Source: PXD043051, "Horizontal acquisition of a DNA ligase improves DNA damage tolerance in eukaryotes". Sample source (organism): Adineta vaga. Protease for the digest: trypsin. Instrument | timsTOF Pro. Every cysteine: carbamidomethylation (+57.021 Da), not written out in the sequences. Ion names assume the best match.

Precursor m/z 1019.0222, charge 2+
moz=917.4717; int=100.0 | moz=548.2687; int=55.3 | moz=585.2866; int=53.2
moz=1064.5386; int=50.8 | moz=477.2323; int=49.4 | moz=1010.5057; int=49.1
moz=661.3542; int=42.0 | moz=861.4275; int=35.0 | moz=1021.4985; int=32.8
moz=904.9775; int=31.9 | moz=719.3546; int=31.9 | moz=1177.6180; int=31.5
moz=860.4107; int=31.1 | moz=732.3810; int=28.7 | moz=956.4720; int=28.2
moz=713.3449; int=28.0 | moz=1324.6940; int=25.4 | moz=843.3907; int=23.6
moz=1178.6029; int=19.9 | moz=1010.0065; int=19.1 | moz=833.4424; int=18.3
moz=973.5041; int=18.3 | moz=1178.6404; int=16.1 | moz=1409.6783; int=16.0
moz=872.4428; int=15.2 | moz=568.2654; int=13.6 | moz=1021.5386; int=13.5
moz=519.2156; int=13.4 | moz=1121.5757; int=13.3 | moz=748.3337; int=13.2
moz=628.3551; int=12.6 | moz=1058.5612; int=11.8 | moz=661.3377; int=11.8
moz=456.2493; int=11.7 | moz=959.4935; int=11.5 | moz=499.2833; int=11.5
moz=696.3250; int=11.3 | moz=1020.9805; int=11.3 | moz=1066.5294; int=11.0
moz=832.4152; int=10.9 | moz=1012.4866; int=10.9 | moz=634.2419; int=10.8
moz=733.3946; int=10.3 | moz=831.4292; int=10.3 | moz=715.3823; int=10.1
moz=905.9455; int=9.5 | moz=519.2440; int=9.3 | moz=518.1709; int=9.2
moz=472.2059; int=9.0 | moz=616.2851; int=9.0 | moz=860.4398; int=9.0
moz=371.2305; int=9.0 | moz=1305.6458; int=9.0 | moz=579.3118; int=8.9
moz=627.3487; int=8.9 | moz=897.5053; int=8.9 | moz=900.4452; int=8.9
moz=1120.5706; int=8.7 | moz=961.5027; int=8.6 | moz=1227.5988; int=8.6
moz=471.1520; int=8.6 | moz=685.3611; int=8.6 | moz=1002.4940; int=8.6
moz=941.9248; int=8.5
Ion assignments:
mz,ion
477.2323,y4
548.2687,y5
661.3542,y6
732.3810,y7
860.4398,y8
917.4717,y9
1064.5386,y10
1177.6180,y11
1324.6940,y12
905.9455,y16++
456.2493,b4
585.2866,b5
713.3449,b6
860.4107,b7
973.5041,b8
1120.5706,b9
1305.6458,b11
900.4452,y9-NH3
568.2654,b5-NH3
696.3250,b6-NH3
843.3907,b7-NH3
956.4720,b8-NH3
1010.0065,precursor-H2O++
1010.5057,precursor-NH3++
472.2059,int LDNE
Rank 1: LLDNEQFLFGQALATDNK 99%
PTMs: none; Theoretical neutral mass: 2036.0215 Da; Precursor mass error: +4.1 ppm; Share of listed intensity explained: 58%; Cleavages seen: 12 of 17; Order not fixed by the main ion series: D3-N4, T15-K18